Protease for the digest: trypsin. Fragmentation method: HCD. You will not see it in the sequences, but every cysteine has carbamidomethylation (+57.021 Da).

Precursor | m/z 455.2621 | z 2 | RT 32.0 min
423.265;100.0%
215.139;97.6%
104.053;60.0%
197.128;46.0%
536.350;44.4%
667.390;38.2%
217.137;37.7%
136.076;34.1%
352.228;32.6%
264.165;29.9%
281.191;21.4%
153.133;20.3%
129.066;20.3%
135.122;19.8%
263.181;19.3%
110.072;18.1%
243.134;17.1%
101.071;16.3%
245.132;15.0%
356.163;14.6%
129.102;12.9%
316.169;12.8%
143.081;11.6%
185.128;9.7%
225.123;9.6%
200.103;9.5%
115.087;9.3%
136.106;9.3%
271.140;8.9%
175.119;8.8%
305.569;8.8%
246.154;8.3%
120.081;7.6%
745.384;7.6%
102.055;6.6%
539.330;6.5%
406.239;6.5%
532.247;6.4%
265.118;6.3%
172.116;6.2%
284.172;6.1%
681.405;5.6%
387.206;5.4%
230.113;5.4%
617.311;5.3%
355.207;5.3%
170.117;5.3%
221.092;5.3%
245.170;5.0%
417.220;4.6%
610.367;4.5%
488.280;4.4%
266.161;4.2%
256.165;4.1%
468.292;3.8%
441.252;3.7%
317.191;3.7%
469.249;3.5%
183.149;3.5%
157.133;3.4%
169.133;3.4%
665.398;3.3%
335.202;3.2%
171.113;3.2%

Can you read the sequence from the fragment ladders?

Converting the precursor at m/z 455.2621 (2+) to neutral mass gives 908.510 Da.

Series: y; read from: C-terminus; start: water plus a proton (19.018):
y1 153.133: +134.115 = K(+6.02)
y2 281.191: +128.058 = Q
y3 352.228: +71.037 = A
y4 423.265: +71.037 = A
y5 536.350: +113.085 = L/I
y6 667.390: +131.040 = M
MH+ - last y ion: 242.13 = a gap (could be E + L/I, or K + N, in either order)

Result: [242.13 Da]MLAAQK[+6.0201], incomplete where a mass is shown. Read L as L or I.

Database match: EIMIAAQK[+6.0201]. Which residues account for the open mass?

242.13 Da is EI, whose residues add up to 242.127.
Calculated mass 908.510 Da; observed 908.510 Da.

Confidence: 99%
Assignments: imm. Q = 101.071, a1 = 102.055, imm. M = 104.053, AA-CO internal = 115.087, y1-H2O = 135.122, y1-NH3 = 136.106, AA internal = 143.081, y1 = 153.133, IA-CO internal = 157.133, IA internal = 185.128, AQ internal = 200.103, a2 = 215.139, IM-CO internal = 217.137, b2-H2O = 225.123, b2 = 243.134, IM internal = 245.132, IAA internal = 256.165, y2-H2O = 263.181, y2-NH3 = 264.165, AAQ internal = 271.140, y2 = 281.191, MIA internal = 316.169, y3-NH3 = 335.202, y3 = 352.228, b3-H2O = 356.163, MIAA internal = 387.206, y4-NH3 = 406.239, y4 = 423.265, b4-H2O = 469.249, y5 = 536.350, y6 = 667.390